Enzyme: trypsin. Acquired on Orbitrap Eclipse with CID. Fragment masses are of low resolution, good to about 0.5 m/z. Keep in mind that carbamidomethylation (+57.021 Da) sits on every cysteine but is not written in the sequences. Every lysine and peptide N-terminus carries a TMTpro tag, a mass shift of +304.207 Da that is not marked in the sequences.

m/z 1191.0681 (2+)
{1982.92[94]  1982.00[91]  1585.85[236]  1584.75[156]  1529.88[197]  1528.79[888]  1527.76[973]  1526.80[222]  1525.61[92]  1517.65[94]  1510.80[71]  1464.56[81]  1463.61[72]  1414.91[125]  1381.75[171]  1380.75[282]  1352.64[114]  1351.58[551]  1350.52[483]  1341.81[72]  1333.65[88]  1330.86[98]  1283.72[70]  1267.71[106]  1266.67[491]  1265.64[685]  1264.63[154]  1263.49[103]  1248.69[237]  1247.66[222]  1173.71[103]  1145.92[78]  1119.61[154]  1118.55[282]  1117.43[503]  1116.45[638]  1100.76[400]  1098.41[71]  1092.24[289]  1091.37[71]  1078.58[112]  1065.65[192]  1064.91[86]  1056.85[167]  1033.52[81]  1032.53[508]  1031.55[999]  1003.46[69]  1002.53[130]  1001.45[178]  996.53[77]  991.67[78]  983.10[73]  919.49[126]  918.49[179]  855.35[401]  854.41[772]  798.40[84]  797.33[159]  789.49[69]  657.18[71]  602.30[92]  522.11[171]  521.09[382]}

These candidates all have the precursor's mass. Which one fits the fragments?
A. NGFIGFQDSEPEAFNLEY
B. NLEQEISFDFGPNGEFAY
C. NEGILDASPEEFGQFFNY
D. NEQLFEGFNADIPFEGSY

Selected: B, NLEQEISFDFGPNGEFAY.

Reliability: high, 99%
Identified fragments:
- 789.49: b4
- 797.33: y7
- 798.40: y7 iso1
- 854.41: y8
- 855.35: y8 iso1
- 918.49: b5
- 919.49: b5 iso1
- 1001.45: y9
- 1002.53: y9 iso1
- 1031.55: b6
- 1032.53: b6 iso1
- 1098.41: y10-H2O
- 1116.45: y10
- 1117.43: y10 iso1
- 1118.55: b7
- 1119.61: b7 iso1
- 1247.66: b8-H2O
- 1248.69: b8-NH3
- 1263.49: y11
- 1265.64: b8
- 1266.67: b8 iso1
- 1350.52: y12
- 1380.75: b9
- 1381.75: b9 iso1
- 1463.61: y13
- 1464.56: y13 iso1
- 1510.80: b10-NH3
- 1527.76: b10
- 1528.79: b10 iso1
- 1584.75: b11
- 1982.00: b15
- 1982.92: b15 iso1